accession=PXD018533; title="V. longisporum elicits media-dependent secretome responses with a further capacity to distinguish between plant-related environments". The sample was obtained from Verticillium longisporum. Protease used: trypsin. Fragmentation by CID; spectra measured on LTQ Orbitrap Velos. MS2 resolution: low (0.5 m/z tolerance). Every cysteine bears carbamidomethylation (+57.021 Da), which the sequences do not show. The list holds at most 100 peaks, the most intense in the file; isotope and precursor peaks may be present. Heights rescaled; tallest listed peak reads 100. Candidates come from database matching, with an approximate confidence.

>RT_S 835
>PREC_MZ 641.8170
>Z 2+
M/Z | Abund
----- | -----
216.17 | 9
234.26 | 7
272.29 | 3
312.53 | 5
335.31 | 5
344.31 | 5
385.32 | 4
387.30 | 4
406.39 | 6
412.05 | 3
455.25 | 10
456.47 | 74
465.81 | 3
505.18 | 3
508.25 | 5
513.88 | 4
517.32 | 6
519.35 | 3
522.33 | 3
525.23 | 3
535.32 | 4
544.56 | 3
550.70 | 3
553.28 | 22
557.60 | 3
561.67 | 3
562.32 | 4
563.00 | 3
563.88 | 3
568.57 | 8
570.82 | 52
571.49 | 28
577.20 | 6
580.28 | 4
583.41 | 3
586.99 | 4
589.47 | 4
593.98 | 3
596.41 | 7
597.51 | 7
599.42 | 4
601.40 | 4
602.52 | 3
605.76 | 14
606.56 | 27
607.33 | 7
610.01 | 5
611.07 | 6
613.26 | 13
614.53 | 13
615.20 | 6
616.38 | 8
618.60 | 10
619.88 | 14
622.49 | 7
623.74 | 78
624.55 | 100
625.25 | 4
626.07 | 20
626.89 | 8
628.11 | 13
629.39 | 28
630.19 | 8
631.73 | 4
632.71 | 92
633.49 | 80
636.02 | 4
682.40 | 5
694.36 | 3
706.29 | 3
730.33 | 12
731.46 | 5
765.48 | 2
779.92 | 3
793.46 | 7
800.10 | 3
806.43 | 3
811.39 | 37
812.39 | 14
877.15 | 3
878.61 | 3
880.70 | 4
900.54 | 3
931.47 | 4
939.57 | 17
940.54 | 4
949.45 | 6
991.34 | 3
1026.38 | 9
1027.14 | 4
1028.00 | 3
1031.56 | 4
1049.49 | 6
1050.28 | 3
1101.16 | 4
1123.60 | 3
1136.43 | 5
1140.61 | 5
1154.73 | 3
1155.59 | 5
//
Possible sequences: {"AANSKEEFATSK": "99%"}
Formula: C54H87N15O21; Calculated mass: 1281.6201 Da; Precursor mass error: -0.5 ppm; Intensity explained: 33%; Bond coverage: 10 of 11; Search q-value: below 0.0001; Protein's organism: Verticillium longisporum
Matched peaks: y2 (234.26), y3 (335.31), y5 (553.28), y6 (682.40), y7 (811.39), y8 (939.57), y9 (1026.38), y10 (1140.61), y10^2 (570.82), y11^2 (606.56), b6 (601.40), b7 (730.33), b10 (1049.49), b11 (1136.43), y2-18 (216.17), y5-18 (535.32), y7-18 (793.46), b5-17 (455.25), b9-17 (931.47), b10-18 (1031.56), parent-18^2 (632.71), b7 isotope (731.46), y7 isotope (812.39), y8 isotope (940.54)